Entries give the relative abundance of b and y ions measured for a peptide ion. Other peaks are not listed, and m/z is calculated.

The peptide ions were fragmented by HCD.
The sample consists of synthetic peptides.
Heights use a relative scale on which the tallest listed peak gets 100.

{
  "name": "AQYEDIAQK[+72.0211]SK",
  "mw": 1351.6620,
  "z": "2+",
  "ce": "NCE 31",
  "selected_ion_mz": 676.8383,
  "peaks": [[147.113, 19.65, "y1"], [200.103, 100.00, "b2"], [234.145, 9.64, "y2"], [363.166, 11.13, "b3"], [434.261, 25.49, "y3"], [492.209, 1.65, "b4"], [560.269, 0.59, "b9²⁺"], [562.320, 10.19, "y4"], [577.290, 2.02, "y9²⁺"], [607.236, 2.25, "b5"], [633.357, 59.08, "y5"], [720.320, 2.13, "b6"], [746.441, 16.61, "y6"], [791.357, 1.67, "b7"], [861.468, 28.37, "y7"], [990.510, 31.37, "y8"], [1119.532, 0.60, "b9"], [1153.573, 48.19, "y9"]]
}

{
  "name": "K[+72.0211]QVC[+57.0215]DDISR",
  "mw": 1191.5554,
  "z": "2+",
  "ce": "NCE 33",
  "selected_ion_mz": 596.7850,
  "peaks": [[175.119, 30.47, "y1"], [262.151, 36.57, "y2"], [329.182, 100.00, "b2"], [375.235, 48.10, "y3"], [428.250, 27.37, "b3"], [490.262, 36.23, "y4"], [605.289, 31.62, "y5"]]
}

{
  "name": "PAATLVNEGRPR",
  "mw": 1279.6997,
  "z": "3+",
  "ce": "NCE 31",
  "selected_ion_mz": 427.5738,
  "peaks": [[169.097, 35.74, "b2"], [175.119, 15.89, "y1"], [240.134, 6.45, "b3"], [243.151, 14.55, "y4²⁺"], [272.172, 26.54, "y2"], [307.672, 1.03, "y5²⁺"], [341.182, 3.32, "b4"], [364.694, 1.95, "y6²⁺"], [414.228, 14.00, "y7²⁺"], [454.266, 2.11, "b5"], [470.770, 9.28, "y8²⁺"], [485.294, 4.83, "y4"], [521.294, 23.84, "y9²⁺"], [556.812, 82.37, "y10²⁺"], [592.331, 100.00, "y11²⁺"], [728.380, 8.16, "y6"], [827.448, 1.51, "y7"]]
}

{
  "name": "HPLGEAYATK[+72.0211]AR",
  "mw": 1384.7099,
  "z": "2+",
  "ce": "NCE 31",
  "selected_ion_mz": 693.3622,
  "peaks": [[175.119, 70.90, "y1"], [235.119, 100.00, "b2"], [246.156, 2.40, "y2"], [303.156, 8.01, "b6²⁺"], [405.224, 5.96, "b4"], [446.272, 2.56, "y3"], [547.320, 15.66, "y4"], [576.306, 5.74, "y10²⁺"], [606.306, 3.24, "b11²⁺"], [618.357, 7.15, "y5"], [624.833, 26.15, "y11²⁺"], [768.367, 1.47, "b7"], [781.420, 9.47, "y6"], [839.405, 1.35, "b8"], [852.457, 9.81, "y7"], [981.500, 2.25, "y8"], [1038.521, 64.70, "y9"], [1140.568, 1.22, "b10"], [1151.605, 46.31, "y10"], [1248.658, 21.15, "y11"]]
}

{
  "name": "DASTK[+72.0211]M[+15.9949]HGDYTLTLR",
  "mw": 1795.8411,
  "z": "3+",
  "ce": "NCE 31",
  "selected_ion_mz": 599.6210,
  "peaks": [[175.119, 60.64, "y1"], [187.071, 100.00, "b2"], [195.129, 6.72, "y3²⁺"], [274.103, 11.11, "b3"], [288.203, 2.39, "y2"], [389.251, 21.85, "y3"], [502.335, 23.46, "y4"], [603.382, 15.91, "y5"], [611.798, 31.23, "y10²⁺"], [711.856, 57.62, "y11²⁺"], [762.380, 25.66, "y12²⁺"], [766.446, 10.66, "y6"], [805.896, 76.37, "y13²⁺"], [841.414, 6.74, "y14²⁺"], [881.473, 3.70, "y7"], [938.494, 26.32, "y8"], [1031.410, 6.15, "b9"], [1075.553, 36.35, "y9"], [1222.589, 9.67, "y10"]]
}